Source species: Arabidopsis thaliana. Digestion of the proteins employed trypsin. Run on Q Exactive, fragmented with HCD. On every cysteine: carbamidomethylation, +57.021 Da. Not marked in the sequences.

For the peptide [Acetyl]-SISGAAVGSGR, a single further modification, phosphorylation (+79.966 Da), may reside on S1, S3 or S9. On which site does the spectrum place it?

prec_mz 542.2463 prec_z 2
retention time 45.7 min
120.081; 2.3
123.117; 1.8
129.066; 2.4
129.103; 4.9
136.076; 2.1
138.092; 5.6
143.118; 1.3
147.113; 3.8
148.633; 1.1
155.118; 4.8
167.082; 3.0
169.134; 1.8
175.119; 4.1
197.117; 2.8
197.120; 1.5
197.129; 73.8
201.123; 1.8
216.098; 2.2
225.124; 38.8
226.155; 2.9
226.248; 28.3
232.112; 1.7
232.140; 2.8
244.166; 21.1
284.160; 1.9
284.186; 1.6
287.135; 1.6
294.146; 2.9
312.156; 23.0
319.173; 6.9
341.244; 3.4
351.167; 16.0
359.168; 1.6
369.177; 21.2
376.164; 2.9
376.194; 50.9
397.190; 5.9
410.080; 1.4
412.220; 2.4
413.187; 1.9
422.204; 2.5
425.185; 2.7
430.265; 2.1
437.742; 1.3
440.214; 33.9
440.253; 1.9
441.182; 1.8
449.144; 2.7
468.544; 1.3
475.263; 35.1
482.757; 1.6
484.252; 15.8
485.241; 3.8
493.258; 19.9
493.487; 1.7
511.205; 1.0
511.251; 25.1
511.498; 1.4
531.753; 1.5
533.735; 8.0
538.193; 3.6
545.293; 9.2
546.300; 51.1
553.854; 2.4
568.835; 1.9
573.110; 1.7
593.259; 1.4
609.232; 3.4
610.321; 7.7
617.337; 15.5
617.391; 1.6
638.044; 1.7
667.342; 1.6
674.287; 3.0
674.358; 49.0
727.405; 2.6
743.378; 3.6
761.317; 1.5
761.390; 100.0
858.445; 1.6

On the basis of y10^2 at 437.742 and y9 at 761.390, the site that fits is S1, not S3. The site that agrees with y4 at 376.194, y6 at 546.300 and y9 at 761.390 is S1 and not S9. The answer is S1, corresponding to [Acetyl]-S[Phospho]ISGAAVGSGR.

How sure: 99%
Explained peaks: y1 175.119, y2 232.140, y3 319.173, y4 376.194, y5 475.263, y6 546.300, y7 617.337, y8 674.358, y9 761.390, y10^2 437.742, b5 538.193, b6 609.232, y4-NH3 359.168, y9-H2O 743.378, b2-H3PO4 225.124, b3-H3PO4 312.156, b4-H3PO4 369.177, b4-H2O 449.144, b5-H3PO4 440.214, b6-H3PO4 511.251, b7-H3PO4 610.321, b8-H3PO4 667.342, prec-H3PO4^2 493.258, prec-NH3^2 533.735, int. GA 129.066, int. IS 201.123, int. SGA 216.098, int. SGAA 287.135